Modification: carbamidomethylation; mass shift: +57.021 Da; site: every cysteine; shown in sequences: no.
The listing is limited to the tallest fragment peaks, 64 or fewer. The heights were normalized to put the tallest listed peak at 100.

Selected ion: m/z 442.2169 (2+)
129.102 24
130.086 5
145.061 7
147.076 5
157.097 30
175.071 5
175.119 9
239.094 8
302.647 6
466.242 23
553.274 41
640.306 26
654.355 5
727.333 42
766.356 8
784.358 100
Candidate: VGSSSGSFR
Certainty: firm
Mass error: -0.3 ppm
Share of listed intensity explained: 93%
Backbone bonds with an ion: 6 of 8
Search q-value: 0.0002
Protein match: Keratin, type II cytoskeletal 8 (KRT8, A0A8C0TLW9)
Neutral mass: 882.419 Da
Stretches of unproven order: G6-F8
Annotated peaks: 129.10 (a2), 145.06 (GS internal), 147.08 (SS-CO internal), 157.10 (b2), 175.07 (SS internal), 175.12 (y1), 466.24 (y4), 553.27 (y5), 640.31 (y6), 727.33 (y7), 766.36 (y8-H2O), 784.36 (y8)

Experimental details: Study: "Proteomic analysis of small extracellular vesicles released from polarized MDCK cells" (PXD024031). Organism: Canis lupus familiaris. Sample details: strain: MDCK; material: small extracellular vesicles (100,000 g pellet) from conditioned medium; medium: culture medium without fetal bovine serum. Digestion of the proteins employed trypsin. Instrument = Q Exactive.